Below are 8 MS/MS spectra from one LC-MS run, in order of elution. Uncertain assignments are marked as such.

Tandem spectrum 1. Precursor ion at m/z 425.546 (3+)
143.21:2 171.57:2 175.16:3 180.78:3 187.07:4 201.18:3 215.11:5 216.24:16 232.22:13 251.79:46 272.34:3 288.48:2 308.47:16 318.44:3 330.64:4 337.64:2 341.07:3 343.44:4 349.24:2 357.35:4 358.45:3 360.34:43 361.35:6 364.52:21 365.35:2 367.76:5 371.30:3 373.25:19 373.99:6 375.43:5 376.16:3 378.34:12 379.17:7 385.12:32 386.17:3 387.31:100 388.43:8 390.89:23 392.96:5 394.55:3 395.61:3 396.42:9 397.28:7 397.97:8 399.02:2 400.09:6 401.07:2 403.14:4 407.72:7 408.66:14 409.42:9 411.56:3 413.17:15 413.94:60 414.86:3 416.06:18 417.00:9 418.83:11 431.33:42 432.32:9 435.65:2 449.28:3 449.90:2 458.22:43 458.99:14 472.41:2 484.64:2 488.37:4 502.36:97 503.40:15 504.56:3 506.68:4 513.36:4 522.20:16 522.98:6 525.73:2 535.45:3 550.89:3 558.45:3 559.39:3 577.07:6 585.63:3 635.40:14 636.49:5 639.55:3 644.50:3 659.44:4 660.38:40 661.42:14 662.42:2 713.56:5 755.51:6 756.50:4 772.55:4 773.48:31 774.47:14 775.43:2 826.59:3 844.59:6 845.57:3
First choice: RAEMN(deam)GLAAQGR (prob. 0.90)
Theoretical neutral mass: 1273.6197 Da
Species: Mus musculus
Annotated peaks: b7 2+ = 387.31, y5 = 502.36, b8-H2O 2+ = 413.94, y5 2+ = 251.79, y3 = 360.34, b9 2+ = 458.22, y4 = 431.33, b6 = 660.38, b7 = 773.48, b10 2+ = 522.20, y6 2+ = 308.47, y4 2+ = 216.24, y5 isotope = 503.40, b7 isotope = 774.47, b6 isotope = 661.42, y2 = 232.22, b7-H2O 2+ = 378.34, y4 isotope = 432.32, y3 isotope = 361.35, b3 = 357.35, b4 = 488.37, y1 = 175.16

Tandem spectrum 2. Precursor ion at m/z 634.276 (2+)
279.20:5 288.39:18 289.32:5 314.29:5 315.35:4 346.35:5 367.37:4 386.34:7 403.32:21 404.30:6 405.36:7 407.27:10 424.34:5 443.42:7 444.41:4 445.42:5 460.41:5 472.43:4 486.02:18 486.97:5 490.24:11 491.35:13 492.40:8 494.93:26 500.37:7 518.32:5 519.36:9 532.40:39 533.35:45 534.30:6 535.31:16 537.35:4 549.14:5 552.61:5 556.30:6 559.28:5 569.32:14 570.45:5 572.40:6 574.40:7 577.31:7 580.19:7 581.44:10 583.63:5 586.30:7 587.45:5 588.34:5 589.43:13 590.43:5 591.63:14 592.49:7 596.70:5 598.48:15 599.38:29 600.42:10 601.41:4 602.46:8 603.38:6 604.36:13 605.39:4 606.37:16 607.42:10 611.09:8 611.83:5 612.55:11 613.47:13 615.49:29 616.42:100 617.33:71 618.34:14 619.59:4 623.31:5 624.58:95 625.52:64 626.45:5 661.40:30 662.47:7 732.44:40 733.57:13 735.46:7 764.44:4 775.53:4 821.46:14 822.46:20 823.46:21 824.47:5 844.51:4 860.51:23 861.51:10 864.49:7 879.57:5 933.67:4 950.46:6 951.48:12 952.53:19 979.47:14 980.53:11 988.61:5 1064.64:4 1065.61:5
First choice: YDQQAEEDLR as its M+1 isotope (prob. 0.80); alternatively YDQQ(deam)AEEDLR (prob. 0.05)
Species: Mus musculus
Annotated peaks (top candidate): p-H2O 2+ = 624.58, y6 = 732.44, y4 = 532.40, y5 = 661.40, y8 2+ = 494.93, y7 = 860.51, y3 = 403.32, y2 = 288.39, b4 = 535.31, b5 = 606.37, b8 = 979.47, y6 isotope = 733.57, a8 = 951.48, y7 isotope = 861.51, b3 = 407.27, y5 isotope = 662.47, b6 = 735.46, y3-NH3 = 386.34, b7 = 864.49, y3 isotope = 404.30, y8 = 988.61, b2 = 279.20, b4-NH3 = 518.32

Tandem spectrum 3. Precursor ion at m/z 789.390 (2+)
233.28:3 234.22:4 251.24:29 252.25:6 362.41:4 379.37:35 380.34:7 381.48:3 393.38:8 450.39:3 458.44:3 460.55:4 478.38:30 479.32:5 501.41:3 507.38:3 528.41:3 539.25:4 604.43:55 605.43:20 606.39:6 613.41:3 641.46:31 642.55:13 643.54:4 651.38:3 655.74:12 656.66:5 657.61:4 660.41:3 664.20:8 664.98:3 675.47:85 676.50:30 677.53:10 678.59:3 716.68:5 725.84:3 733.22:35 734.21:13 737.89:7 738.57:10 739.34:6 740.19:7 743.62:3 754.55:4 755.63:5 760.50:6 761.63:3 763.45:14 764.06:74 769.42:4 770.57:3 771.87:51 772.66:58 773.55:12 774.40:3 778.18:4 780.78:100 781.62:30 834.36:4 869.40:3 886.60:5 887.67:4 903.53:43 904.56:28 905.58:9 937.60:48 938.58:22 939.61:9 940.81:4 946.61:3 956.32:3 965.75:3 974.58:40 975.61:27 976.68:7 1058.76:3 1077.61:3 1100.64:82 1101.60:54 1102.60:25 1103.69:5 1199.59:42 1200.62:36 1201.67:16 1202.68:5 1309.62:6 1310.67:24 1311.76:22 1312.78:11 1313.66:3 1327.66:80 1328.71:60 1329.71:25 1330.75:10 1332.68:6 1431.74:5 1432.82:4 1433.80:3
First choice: LHQVYFDAPSC(pam)VK (prob. 0.70)
Annotated peaks: p-H2O 2+ = 780.78, y6 = 675.47, y9 = 1100.64, y11 = 1327.66, y11 isotope = 1328.71, y5 = 604.43, y9 isotope = 1101.60, y8 = 937.60, b7 = 903.53, y10 = 1199.59, b8 = 974.58, y10 isotope = 1200.62, b3 = 379.37, y12 2+ = 733.22, b5 = 641.46, b4 = 478.38, y6 isotope = 676.50, b2 = 251.24, b7 isotope = 904.56, b8 isotope = 975.61, y11-NH3 = 1310.67, y8 isotope = 938.58, y11-NH3 isotope = 1311.76, y5 isotope = 605.43, b5 isotope = 642.55, b3 isotope = 380.34, a6 = 760.50, b11 = 1332.68, b4 isotope = 479.32, b12 = 1431.74, b7-NH3 = 886.60, b12 isotope = 1432.82, b3-NH3 = 362.41, y4 = 507.38, a4 = 450.39, a5 = 613.41, b2-H2O = 233.28, a8 = 946.61

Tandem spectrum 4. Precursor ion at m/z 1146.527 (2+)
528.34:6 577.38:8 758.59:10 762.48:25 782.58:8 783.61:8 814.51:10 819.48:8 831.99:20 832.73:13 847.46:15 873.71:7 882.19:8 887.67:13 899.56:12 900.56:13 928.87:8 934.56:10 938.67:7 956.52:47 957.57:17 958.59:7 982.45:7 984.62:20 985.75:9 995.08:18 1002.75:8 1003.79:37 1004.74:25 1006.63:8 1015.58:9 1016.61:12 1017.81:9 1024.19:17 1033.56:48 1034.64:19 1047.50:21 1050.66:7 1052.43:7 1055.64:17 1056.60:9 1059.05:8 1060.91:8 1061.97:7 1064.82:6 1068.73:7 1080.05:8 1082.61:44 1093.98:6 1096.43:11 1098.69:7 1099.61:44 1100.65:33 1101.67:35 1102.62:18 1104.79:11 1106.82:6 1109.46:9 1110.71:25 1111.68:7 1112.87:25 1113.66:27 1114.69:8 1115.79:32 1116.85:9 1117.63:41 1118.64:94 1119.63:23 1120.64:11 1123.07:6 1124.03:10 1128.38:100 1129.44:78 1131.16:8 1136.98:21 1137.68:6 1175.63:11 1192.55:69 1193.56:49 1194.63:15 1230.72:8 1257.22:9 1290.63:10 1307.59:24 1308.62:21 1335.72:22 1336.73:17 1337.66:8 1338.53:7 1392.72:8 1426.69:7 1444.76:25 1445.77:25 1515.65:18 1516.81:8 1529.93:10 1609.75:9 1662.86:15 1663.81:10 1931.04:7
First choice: GLDMLVFAHDHVGHGQSEGER as its M+1 isotope (prob. 0.90)
Theoretical neutral mass: 2290.0549 Da
Species: Mus musculus
Annotated peaks: y11 = 1192.55, y11 isotope = 1193.56, y9 = 956.52, b10 = 1099.61, y20 2+ = 1117.63, y18 2+ = 1003.79, b10 isotope = 1100.65, y7 = 762.48, y13 isotope = 1445.77, y13 = 1444.76, y12 = 1307.59, b12 = 1335.72, y12 isotope = 1308.62, p-H2O 2+ = 1136.98, y15 2+ = 831.99, b9 = 984.62, y14 = 1515.65, y9 isotope = 957.57, y10 = 1055.64, b12 isotope = 1336.73, y15 = 1662.86, b8 = 847.46, y8 = 899.56, y11-NH3 = 1175.63, y14 2+ or b7-H2O = 758.59, y15 isotope = 1663.81, y12-NH3 = 1290.63, b14 = 1529.93, b9 isotope = 985.75, y10 isotope = 1056.60, b13 = 1392.72, a8 = 819.48, b20 2+ = 1059.05, y5 = 577.38, y14 isotope = 1516.81, b18 = 1931.04, y13-H2O = 1426.69, y10 2+ = 528.34

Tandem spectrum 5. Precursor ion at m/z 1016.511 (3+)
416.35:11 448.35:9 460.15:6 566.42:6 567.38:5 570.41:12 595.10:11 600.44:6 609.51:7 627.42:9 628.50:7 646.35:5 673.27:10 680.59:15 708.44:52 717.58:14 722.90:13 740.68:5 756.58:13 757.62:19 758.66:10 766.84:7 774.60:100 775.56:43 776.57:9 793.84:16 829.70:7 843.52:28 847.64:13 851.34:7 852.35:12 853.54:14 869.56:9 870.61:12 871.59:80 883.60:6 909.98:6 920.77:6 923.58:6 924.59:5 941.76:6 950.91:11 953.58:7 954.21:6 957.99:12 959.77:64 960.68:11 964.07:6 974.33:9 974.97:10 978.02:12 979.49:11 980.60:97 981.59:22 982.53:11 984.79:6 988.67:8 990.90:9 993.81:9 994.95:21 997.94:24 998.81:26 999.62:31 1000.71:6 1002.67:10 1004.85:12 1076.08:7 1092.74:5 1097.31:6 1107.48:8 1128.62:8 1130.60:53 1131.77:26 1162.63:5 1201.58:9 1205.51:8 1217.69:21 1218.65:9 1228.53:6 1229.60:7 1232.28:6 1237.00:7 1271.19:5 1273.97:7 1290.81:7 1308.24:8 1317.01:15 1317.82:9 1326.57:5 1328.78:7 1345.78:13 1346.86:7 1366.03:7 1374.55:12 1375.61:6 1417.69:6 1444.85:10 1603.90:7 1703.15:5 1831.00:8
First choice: unassigned

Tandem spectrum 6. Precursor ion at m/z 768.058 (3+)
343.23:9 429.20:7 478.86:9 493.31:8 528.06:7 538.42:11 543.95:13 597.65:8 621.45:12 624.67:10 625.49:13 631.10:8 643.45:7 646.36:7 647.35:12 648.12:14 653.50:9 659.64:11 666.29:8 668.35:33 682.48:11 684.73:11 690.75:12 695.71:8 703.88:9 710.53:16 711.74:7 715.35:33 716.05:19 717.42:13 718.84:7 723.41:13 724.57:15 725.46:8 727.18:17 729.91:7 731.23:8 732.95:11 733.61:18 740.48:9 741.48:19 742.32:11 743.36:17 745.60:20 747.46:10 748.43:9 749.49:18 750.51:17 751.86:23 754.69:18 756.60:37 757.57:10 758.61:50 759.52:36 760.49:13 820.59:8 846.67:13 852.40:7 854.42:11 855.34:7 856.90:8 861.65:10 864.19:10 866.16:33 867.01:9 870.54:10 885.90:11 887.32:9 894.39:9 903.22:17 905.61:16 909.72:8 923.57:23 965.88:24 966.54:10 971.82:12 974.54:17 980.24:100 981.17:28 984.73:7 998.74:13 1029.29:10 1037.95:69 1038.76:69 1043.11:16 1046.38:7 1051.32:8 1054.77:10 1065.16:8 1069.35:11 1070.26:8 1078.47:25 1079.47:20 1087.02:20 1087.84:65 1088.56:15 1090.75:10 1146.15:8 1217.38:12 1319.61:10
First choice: KVDGQQTIIAC(cam)IESHQ(deam)FQAK (prob. 0.65); alternatively KVDGQQTIIAC(cam)IESHQFQAK as its M+1 isotope (prob. 0.10)
Annotated peaks (top candidate): y17 2+ = 980.24, y18 2+ = 1037.95, y19 2+ = 1087.84, b19 2+ or y19-H2O 2+ = 1078.47, b18 2+ = 1043.11, b16 2+ = 905.61, y9 = 1088.56, b9-NH3 = 966.54, y11 = 1319.61, b8 = 870.54, b3 = 343.23, y4 = 493.31, b8-H2O = 852.40

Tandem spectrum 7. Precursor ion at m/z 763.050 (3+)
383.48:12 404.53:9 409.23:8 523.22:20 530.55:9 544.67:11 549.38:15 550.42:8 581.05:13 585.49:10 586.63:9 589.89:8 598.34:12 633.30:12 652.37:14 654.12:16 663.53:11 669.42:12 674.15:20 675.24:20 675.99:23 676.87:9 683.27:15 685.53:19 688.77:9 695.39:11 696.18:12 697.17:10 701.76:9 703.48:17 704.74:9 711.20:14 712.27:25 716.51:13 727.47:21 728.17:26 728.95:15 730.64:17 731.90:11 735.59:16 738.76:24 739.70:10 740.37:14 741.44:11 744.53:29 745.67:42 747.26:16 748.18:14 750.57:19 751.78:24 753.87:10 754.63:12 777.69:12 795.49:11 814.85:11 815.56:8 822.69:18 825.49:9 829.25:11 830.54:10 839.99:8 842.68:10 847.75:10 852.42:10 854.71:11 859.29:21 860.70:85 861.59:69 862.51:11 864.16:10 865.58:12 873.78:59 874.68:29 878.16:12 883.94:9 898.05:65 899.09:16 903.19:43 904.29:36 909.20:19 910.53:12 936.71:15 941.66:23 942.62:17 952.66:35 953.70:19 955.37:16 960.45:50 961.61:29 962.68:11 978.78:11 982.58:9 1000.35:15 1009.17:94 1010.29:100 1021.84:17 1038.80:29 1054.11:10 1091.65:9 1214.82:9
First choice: LRPDIRAMENGEIDLASEEK as its M+1 isotope (prob. 0.98)
Theoretical neutral mass: 2285.1322 Da
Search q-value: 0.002
Species: Mus musculus
Annotated peaks: y18 2+ = 1009.17, b16 2+ = 898.05, y17 2+ = 960.45, y16 2+ = 903.19

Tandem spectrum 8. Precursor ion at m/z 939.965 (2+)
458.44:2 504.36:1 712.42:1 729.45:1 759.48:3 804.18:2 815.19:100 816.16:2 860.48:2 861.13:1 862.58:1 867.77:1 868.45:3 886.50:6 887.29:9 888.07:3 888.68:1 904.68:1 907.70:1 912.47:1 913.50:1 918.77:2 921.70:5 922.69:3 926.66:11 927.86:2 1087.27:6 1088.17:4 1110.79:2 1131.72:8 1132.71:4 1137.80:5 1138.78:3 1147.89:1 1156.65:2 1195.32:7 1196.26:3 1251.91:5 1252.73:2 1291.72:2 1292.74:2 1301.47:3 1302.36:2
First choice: GTLGGSNC(cam)PFQTTVAVLR as its M+1 isotope (prob. 0.25); alternatively GTLGGSNC(cam)PFQ(deam)TTVAVLR (prob. 0.25); alternatively GTLGGSN(deam)C(cam)PFQTTVAVLR (prob. 0.20)
Annotated peaks (top candidate): y8 = 887.29, y10 = 1131.72, y10 isotope = 1132.71, y7 = 759.48, y15 2+ = 804.18, y4 = 458.44

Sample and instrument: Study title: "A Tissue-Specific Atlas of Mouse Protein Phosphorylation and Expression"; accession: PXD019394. Organism(s): Mus musculus. The sample: run type: fraction series; material: brain; extract: whole proteome, in-gel tryptic digest; fraction: 9. Enzymatic digestion was performed using trypsin. Note that the data were acquired on LTQ Orbitrap with CID fragmentation. Expect fragment mass errors of up to 0.5 m/z.